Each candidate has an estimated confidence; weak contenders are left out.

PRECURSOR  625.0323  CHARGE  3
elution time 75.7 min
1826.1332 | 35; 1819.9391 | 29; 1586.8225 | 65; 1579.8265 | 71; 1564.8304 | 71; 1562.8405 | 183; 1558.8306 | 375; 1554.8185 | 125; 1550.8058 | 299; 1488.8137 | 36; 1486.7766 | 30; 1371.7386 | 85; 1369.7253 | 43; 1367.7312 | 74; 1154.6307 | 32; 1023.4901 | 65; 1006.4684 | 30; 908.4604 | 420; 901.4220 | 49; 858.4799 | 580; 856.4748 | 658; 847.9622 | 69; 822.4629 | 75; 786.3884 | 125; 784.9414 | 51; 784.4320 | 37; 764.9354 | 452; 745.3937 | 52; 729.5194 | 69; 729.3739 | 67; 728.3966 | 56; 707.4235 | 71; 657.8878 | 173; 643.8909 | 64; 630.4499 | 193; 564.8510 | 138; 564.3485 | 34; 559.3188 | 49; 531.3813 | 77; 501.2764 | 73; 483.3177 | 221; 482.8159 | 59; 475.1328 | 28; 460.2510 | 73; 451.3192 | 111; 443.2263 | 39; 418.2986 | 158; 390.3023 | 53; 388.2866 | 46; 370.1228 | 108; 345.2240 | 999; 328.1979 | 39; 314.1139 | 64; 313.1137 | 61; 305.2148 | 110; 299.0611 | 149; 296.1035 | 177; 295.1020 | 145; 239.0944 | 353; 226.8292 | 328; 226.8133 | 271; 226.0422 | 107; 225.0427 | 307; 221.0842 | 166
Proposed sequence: (tmtpro)-LK(tmtpro)DYWVDIGR
Match confidence: almost certain
Runners-up: nothing close
Mods: a TMTpro tag on the N-terminus and a TMTpro tag on K2
Formula: C75[13C]14H139N17[15N]4O22
Explained intensity: 34%
Bonds covered: 7 of 9
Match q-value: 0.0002
Protein: Mannose-1-phosphate guanyltransferase (Bd1685, Q6MME9)
Position in protein: 324-333
Organism: Bdellovibrio bacteriovorus
Measured neutral mass: 1872.075 Da
Order not fixed by the main ion series: I8-R10
Assignments: 345.2240 = y3 +IGR, 460.2510 = y4 +D, 559.3188 = y5 +V, 745.3937 = y6 +W, 908.4604 = y7 +Y, 1023.4901 = y8 +D, 728.3966 = y9^2 +K(tmtpro), 418.2986 = b1 +(tmtpro)-L, 483.3177 = b3^2 +K(tmtpro)D, 564.8510 = b4^2 +Y, 657.8878 = b5^2 +W, 707.4235 = b6^2 +V, 764.9354 = b7^2 +D, 328.1979 = y3-NH3, 443.2263 = y4-NH3, 1006.4684 = y8-NH3, 390.3023 = a1, 305.2148 = cleaved tag

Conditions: This one is from Bdellovibrio bacteriovorus HD100. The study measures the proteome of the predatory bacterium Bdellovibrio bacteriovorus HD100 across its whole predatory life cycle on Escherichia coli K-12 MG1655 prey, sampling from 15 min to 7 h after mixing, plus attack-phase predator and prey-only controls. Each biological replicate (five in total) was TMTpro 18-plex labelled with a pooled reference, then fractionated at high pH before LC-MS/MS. Sample conditions: strain: HD100 and K-12 MG1655; material: cell pellet; genotype: wild type; medium: Ca/HEPES buffer. Digestion protease: trypsin. Measurements were performed with Orbitrap Fusion Lumos as the instrument.